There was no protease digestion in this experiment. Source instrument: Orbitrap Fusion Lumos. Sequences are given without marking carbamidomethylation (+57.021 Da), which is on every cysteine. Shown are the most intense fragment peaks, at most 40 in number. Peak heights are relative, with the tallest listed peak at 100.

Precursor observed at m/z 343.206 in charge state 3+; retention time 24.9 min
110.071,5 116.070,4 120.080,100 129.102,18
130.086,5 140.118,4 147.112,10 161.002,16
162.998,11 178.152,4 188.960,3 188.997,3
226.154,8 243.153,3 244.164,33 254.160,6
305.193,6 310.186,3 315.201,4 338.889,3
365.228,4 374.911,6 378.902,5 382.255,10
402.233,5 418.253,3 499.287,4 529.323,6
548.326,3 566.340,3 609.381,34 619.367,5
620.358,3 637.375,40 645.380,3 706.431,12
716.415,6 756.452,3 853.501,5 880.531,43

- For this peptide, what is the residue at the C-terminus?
  Lysine, i.e. K.

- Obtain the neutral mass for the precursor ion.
  It comes to 1026.596 Da, via (m/z − 1.00728) × 3.

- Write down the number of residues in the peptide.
  It contains 9 residues.

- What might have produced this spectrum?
  FPRKPSAPK 99%

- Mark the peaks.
  120.08,immonium F
880.53,y8
637.38,int(PRKPSA)
244.16,y2
129.10,y1-H2O
147.11,y1
382.26,int(PRK)
226.15,y2-H2O
254.16,int(PR)
529.32,b4
130.09,y1-NH3
402.23,y4
499.29,y5
315.20,y3
566.34,int(PRKPS)